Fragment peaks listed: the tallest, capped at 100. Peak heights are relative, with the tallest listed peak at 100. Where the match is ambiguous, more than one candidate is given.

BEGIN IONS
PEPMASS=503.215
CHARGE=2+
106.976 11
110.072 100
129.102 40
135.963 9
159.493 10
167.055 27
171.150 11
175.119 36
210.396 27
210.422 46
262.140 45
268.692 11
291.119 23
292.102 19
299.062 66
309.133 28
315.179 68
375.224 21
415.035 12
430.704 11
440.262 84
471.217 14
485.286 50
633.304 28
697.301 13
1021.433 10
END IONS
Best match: GNHEVM(ox)M(ox)R 90%
Mods: oxidation on M6 and oxidation on M7
Formula: C38H64N14O14S2
Theoretical neutral mass: 1004.4168 Da
Cleavages seen: 2 of 7
Order taken from the database: G1-H3, E4-M7
Labelled peaks: 110.072 is imm H; 175.119 is y1; 291.119 is b3-H2O; 292.102 is b3-NH3; 309.133 is b3; 471.217 is prec-CH4SO++; 633.304 is y5-CH4SO; 697.301 is y5

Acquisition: Organism: Bacillus subtilis subsp. subtilis str. 168. The sample: strain: 168. For digestion, trypsin was used. The measurements were made on Q Exactive.